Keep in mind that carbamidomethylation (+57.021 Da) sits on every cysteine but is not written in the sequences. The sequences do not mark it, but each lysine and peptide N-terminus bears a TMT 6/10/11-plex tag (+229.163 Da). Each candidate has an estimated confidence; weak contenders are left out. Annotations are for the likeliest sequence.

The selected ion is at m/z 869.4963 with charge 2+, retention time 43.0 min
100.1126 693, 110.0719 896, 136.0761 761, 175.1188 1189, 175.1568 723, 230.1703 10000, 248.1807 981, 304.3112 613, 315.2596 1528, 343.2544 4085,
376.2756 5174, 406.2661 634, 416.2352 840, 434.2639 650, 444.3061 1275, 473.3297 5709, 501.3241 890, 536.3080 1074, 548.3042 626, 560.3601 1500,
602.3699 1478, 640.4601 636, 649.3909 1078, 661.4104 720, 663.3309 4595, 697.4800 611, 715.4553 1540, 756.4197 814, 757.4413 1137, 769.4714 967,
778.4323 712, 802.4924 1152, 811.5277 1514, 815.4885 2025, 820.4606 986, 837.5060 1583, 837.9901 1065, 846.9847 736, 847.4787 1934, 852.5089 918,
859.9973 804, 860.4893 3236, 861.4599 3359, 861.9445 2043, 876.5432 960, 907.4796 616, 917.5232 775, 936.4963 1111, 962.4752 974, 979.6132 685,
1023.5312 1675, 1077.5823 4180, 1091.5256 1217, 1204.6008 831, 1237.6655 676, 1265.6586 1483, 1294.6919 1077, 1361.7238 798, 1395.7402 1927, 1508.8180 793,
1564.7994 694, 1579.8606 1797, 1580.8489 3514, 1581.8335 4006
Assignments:
ion	m/z
tag ion	230.1703
a1	315.2596
b1	343.2544
y1	376.2756
b2	444.3061
y2	473.3297
b3	501.3241
y3	560.3601
b4	602.3699
y4	661.4104
b5	715.4553
b6	802.4924
precursor-H2O 2+	860.4893
y5-H2O	861.4599
y6	936.4963
y7	1023.5312
b8	1077.5823
y9	1237.6655
b10	1265.6586
y10	1294.6919
y11	1395.7402
Candidate: LTGTLSGW[Dioxidation]TSPK (prob. 85%)
Elemental formula: C72[13C]8H130N16[15N]2O24; Calculated monoisotopic mass: 1736.9714 Da; Precursor mass error: +3.8 ppm; Explained intensity: 51%; Protein: Aconitate hydratase, mitochondrial (Aco2, Q9ER34); Position in protein: 234-245; Observed mass: 1736.978 Da; Residues the ladder does not order: G7-W8

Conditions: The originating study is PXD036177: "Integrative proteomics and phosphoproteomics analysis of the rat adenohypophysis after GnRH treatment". Source species: Rattus norvegicus. Conditions of this sample: material: adenohypophysis; multiplexed conditions: negative control and GnRH (gonadorelin) treated. enzyme=trypsin. The instrument was Q Exactive HF, and the fragmentation method was HCD.